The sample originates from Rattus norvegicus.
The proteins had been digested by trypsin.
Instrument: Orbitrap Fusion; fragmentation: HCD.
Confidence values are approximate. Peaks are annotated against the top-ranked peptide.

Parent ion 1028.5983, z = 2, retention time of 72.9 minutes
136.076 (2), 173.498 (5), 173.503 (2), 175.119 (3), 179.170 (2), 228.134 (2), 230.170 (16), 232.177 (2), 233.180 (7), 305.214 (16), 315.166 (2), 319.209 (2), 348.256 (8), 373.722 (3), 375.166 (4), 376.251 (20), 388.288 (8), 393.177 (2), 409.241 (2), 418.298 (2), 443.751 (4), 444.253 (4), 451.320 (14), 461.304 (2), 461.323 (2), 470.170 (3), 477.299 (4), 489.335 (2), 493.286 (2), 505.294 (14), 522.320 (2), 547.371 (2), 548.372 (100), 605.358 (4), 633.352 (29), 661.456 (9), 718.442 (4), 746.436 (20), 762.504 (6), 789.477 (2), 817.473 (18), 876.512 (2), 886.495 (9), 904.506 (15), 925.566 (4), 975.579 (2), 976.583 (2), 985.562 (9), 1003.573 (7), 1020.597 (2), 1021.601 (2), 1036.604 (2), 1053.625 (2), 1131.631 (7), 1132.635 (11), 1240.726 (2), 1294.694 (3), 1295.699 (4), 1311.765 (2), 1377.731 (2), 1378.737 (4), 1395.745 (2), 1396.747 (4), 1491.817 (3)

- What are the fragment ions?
  y1 +K[TMTpro] at 451.320 | y2 +P at 548.372 | y3 +L at 661.456 | y4 +T at 762.504 | y5 +Y at 925.566 | y6 +Q at 1053.625 | b1 +[TMTpro]-A at 376.251 | b2 +E at 505.294 | b3 +Q at 633.352 | b4 +L at 746.436 | b5 +A at 817.473 | b6 +S at 904.506 | b7 +V at 1003.573 | b8 +Q at 1131.631 | b9 +Y at 1294.694 | b10 +T at 1395.745 | y6-NH3 at 1036.604 | b6-H2O at 886.495 | b7-H2O at 985.562 | b10-H2O at 1377.731 | a1 at 348.256 | a2 at 477.299 | a3 at 605.358 | a4 at 718.442 | a5 at 789.477 | a6 at 876.512 | a7 at 975.579 | int VQ at 228.134 | int SVQ at 315.166 | int QYT-H2O at 375.166 | int QYT at 393.177 | immonium Y at 136.076 | cleaved tag at 305.214 | a7 iso1 at 976.583 | b10-H2O iso1 at 1378.737

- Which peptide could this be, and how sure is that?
  [TMTpro]-AEQLASVQYTLPK[TMTpro] [99%]

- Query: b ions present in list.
  b1, b2, b3, b4, b5, b6, b7, b8, b9 and b10.

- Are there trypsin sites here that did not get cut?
  No missed sites.

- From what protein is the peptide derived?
  Tight junction protein ZO-1 (Tjp1, A0A0G2K2P5), residues 580 to 592.

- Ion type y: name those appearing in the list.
  y1, y2, y3, y4, y5 and y6.